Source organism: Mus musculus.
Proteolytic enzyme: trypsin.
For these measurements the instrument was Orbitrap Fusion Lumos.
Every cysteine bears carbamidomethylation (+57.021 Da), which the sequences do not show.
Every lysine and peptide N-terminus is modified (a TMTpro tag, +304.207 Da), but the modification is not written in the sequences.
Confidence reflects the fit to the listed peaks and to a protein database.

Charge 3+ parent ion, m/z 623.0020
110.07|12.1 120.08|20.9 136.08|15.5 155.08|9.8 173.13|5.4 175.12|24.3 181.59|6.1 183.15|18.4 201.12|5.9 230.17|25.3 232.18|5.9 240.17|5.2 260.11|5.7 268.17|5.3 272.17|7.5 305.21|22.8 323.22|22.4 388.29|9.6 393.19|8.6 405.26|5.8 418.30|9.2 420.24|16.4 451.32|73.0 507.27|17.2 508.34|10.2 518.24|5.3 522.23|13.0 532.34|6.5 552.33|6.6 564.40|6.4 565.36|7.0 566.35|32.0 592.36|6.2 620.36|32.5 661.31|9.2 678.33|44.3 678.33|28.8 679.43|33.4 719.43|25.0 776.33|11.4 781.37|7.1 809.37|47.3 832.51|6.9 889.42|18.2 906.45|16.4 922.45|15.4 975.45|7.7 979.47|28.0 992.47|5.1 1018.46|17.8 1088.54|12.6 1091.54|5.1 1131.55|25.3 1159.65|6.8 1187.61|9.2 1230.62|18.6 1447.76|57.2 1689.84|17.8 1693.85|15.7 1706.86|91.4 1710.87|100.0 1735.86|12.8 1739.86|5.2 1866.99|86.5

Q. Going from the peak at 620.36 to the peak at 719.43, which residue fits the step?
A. Observed 99.07, residue mass 99.07, matched to valine (V).

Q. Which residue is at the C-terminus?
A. Arginine (R).

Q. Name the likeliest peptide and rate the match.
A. DSIVLELDREMSR
Match confidence: very strong, 99%

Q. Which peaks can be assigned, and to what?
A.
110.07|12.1 [unassigned] 120.08|20.9 [unassigned] 136.08|15.5 [unassigned] 155.08|9.8 [unassigned] 173.13|5.4 [unassigned] 175.12|24.3 [y1] 181.59|6.1 [unassigned] 183.15|18.4 [unassigned] 201.12|5.9 [unassigned] 230.17|25.3 [unassigned] 232.18|5.9 [unassigned] 240.17|5.2 [unassigned] 260.11|5.7 [unassigned] 268.17|5.3 [unassigned] 272.17|7.5 [unassigned] 305.21|22.8 [tag ion] 323.22|22.4 [unassigned] 388.29|9.6 [unassigned] 393.19|8.6 [y3] 405.26|5.8 [unassigned] 418.30|9.2 [unassigned] 420.24|16.4 [b1] 451.32|73.0 [unassigned] 507.27|17.2 [b2] 508.34|10.2 [unassigned] 518.24|5.3 [unassigned] 522.23|13.0 [y4] 532.34|6.5 [unassigned] 552.33|6.6 [unassigned] 564.40|6.4 [unassigned] 565.36|7.0 [unassigned] 566.35|32.0 [unassigned] 592.36|6.2 [a3] 620.36|32.5 [b3] 661.31|9.2 [y5-17] 678.33|44.3 [unassigned] 678.33|28.8 [y5] 679.43|33.4 [unassigned] 719.43|25.0 [b4] 776.33|11.4 [y6-17] 781.37|7.1 [unassigned] 809.37|47.3 [unassigned] 832.51|6.9 [b5] 889.42|18.2 [y7-17] 906.45|16.4 [y7] 922.45|15.4 [unassigned] 975.45|7.7 [unassigned] 979.47|28.0 [unassigned] 992.47|5.1 [unassigned] 1018.46|17.8 [y8-17] 1088.54|12.6 [unassigned] 1091.54|5.1 [unassigned] 1131.55|25.3 [y9-17] 1159.65|6.8 [unassigned] 1187.61|9.2 [unassigned] 1230.62|18.6 [y10-17] 1447.76|57.2 [y12] 1689.84|17.8 [unassigned] 1693.85|15.7 [unassigned] 1706.86|91.4 [unassigned] 1710.87|100.0 [unassigned] 1735.86|12.8 [unassigned] 1739.86|5.2 [unassigned] 1866.99|86.5 [precursor]
Another precursor seems to contribute: DEEMIGPILDK (3+, m/z 623.35): y1 451.32, y2 566.35, b3 678.33, y3 679.43, b4 809.37, b5 922.45, b6 979.47